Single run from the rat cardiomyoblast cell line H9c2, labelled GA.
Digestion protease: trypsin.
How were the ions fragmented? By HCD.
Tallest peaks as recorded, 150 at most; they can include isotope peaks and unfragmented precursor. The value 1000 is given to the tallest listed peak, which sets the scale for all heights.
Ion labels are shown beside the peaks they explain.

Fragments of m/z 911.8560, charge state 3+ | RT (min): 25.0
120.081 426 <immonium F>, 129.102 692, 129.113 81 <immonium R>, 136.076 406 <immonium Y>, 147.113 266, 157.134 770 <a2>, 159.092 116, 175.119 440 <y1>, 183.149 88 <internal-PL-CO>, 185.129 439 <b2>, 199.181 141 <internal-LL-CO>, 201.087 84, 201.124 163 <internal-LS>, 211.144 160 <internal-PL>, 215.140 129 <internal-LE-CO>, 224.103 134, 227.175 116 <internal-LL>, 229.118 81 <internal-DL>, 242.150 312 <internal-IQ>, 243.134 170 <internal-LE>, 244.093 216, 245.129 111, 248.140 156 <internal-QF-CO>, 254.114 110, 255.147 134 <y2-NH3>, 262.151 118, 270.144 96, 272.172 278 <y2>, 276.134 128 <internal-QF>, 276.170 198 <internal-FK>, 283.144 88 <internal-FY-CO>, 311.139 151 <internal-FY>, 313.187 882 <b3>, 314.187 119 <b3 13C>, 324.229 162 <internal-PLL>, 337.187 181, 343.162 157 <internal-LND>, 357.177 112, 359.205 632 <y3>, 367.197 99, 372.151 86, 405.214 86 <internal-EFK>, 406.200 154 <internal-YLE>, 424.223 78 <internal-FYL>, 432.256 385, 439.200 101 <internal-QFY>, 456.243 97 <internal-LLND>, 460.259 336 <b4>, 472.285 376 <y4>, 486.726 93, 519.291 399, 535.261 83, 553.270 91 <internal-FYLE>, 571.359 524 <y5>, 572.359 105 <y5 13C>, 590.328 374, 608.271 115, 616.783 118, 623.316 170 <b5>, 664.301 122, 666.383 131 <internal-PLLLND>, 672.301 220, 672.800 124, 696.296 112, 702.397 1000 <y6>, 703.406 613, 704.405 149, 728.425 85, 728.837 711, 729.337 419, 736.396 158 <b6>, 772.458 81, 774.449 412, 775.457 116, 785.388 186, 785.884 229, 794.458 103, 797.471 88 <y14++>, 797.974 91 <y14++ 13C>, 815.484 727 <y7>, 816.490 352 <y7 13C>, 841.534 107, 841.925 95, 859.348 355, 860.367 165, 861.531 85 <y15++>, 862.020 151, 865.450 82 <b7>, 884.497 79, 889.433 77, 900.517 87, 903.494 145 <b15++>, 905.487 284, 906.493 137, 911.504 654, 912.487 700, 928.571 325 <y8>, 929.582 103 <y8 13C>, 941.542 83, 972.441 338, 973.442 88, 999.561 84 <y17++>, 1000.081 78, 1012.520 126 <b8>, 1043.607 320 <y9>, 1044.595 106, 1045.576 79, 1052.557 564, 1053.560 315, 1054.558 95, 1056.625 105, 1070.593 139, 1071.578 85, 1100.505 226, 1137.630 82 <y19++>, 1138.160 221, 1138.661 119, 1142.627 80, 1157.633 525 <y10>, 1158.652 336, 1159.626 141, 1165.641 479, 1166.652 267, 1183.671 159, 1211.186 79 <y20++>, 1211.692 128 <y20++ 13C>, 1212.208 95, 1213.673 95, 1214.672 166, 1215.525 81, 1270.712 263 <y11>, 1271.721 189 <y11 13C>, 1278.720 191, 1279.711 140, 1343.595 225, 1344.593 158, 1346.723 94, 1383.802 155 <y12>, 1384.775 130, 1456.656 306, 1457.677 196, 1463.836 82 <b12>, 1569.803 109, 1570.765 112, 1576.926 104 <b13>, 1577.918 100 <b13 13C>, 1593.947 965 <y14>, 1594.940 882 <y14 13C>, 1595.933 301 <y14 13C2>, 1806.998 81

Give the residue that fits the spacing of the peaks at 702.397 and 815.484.
A gap of 113.087 fits leucine or isoleucine (L/I), residue mass 113.084.

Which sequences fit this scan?
AIQFYLEFKPLLLNDLLMVLSPR
Reliability: 0.99
Probably co-isolated: HGGTVDEYLQDQLIIFMALASGISR (3+), giving y2 262.151, y4 432.256, y5 519.291, y6 590.328, b7 696.296, y7 703.406, y8 774.449, y9 905.487, b9 972.441, y10 1052.557, b10 1100.505, y11 1165.641, b11 1215.525, y12 1278.720, b12 1343.595